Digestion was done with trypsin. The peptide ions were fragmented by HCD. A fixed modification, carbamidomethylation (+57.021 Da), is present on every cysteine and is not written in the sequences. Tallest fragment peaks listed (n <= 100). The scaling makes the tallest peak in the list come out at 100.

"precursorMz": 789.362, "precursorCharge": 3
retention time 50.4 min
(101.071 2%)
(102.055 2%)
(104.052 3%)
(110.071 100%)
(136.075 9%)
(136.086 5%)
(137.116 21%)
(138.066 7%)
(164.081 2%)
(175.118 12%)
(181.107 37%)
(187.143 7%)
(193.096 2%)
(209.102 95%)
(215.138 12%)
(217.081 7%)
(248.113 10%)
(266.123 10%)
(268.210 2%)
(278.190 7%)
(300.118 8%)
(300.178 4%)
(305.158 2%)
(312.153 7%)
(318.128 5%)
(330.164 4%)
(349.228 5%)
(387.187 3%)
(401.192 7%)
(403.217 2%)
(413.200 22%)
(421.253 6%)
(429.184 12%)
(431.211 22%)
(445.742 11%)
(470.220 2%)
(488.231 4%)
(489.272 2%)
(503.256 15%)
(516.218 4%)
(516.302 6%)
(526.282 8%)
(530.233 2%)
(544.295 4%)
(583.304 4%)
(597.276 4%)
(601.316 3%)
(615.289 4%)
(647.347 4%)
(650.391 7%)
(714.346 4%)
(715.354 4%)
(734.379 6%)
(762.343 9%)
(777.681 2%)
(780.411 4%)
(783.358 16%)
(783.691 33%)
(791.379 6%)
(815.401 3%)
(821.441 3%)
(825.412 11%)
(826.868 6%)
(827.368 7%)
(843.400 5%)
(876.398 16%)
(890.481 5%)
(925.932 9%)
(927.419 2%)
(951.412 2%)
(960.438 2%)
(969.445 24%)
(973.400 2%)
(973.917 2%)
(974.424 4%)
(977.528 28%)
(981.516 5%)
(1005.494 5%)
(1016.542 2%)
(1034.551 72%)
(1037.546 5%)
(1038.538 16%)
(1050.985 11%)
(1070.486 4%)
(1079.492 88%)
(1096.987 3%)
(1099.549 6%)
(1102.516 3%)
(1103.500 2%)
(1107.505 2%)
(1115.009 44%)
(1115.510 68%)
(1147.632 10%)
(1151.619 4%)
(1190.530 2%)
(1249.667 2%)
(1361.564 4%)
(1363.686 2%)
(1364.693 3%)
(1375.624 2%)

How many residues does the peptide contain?
A total of 21 residues.

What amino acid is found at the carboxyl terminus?
R, that is, arginine.

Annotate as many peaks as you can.
  175.118 y(1)
  421.253 y(3)
  647.347 y(5)
  734.379 y(6)
  890.481 y(7)
  445.742 y(7)^2
  1005.494 y(8)
  503.256 y(8)^2
  762.343 y(13)^2
  826.868 y(14)^2
  876.398 y(15)^2
  925.932 y(16)^2
  969.445 y(17)^2
  1050.985 y(18)^2
  1079.492 y(19)^2
  1115.009 y(20)^2
  209.102 b(2)
  266.123 b(3)
  429.184 b(4)
  516.218 b(5)
  615.289 b(6)
  714.346 b(7)
  843.400 b(8)
  974.424 b(9)
  1361.564 b(13)
  305.158 y(2)-NH3
  1102.516 y(9)-H2O
  1103.500 y(9)-NH3
  1190.530 y(10)-NH3
  1375.624 y(12)-NH3
  960.438 y(17)-H2O^2
  248.113 b(3)-H2O
  597.276 b(6)-H2O
  413.200 b(8)-H2O^2
  181.107 a(2)
  401.192 a(4)
  815.401 a(8)
  783.358 parent-H2O^3
  783.691 parent-NH3^3
  102.055 imm. E
  104.052 imm. M
  110.071 imm. H
  136.075 imm. Y
  827.368 y(14)^2+i
  1115.510 y(20)^2+i

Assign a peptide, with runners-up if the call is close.
#1 HAGYSVVEMNASDDRSPEVFR (confident, 99%)